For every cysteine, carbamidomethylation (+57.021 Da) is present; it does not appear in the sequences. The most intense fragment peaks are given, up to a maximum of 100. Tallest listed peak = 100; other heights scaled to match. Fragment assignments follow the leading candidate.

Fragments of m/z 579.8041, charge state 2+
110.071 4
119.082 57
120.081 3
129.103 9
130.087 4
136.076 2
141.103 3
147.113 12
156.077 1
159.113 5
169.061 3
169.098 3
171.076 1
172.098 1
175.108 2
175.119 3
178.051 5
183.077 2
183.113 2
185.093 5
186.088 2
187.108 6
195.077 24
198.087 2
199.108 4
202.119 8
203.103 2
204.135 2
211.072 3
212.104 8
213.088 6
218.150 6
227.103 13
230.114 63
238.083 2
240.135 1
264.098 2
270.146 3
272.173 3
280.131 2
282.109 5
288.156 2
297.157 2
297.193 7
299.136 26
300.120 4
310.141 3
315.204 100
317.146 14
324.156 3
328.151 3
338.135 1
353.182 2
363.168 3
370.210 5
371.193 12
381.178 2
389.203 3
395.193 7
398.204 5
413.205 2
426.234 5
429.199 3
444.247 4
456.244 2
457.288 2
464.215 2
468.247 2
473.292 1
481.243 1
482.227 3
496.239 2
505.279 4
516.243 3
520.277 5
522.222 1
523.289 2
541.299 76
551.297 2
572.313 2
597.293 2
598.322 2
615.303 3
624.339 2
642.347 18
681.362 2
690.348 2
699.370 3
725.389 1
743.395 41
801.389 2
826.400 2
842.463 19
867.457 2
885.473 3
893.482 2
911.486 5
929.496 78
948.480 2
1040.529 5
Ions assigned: 147.113: y1 | 218.150: y2 | 315.204: y3 | 444.247: y4 | 541.299: y5 | 642.347: y6 | 743.395: y7 | 842.463: y8 | 929.496: y9 | 230.114: b2 | 317.146: b3 | 129.103: y1-H2O | 130.087: y1-NH3 | 297.193: y3-H2O | 426.234: y4-H2O | 523.289: y5-H2O | 624.339: y6-H2O | 725.389: y7-H2O | 911.486: y9-H2O | 456.244: y9-H2O²⁺ | 1040.529: y10-NH3 | 520.277: y10-H2O²⁺ | 212.104: b2-H2O | 213.088: b2-NH3 | 299.136: b3-H2O | 300.120: b3-NH3 | 398.204: b4-H2O | 826.400: b8-H2O | 202.119: a2 | 141.103: int. PA-CO | 159.113: int. SV-CO | 169.098: int. PA | 175.108: int. TT-CO | 185.093: int. TT-H2O | 187.108: int. SV | 199.108: int. TP | 203.103: int. TT | 227.103: int. PE | 270.146: int. SVT-H2O | 288.156: int. SVT | 310.141: int. TPE-H2O | 324.156: int. PEP | 328.151: int. TPE | 389.203: int. SVTT | 395.193: int. PEPA | 429.199: int. TTPE
Hits:
- TQSVTTPEPAK (near certain, 99%)
Formula: C49H83N13O19 | Calculated monoisotopic mass: 1157.5928 Da | Bond coverage: 9 of 10 | Protein match: Breast carcinoma-amplified sequence 1 (BCAS1, O75363) | Species: Homo sapiens | Observed mass: 1157.594 Da | Order not fixed by the main ion series: T1-Q2

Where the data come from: The sample originates from Homo sapiens. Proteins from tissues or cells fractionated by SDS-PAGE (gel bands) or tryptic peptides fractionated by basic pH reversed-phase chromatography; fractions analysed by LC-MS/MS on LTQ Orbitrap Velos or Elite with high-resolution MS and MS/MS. Experimental condition: clinical group: histologically normal; time: adult; material: frontal cortex; extract: basic reversed-phase peptide fractionation; method: basic reversed-phase fractionation, LTQ Orbitrap Elite; fraction: 12. Fragmentation by HCD.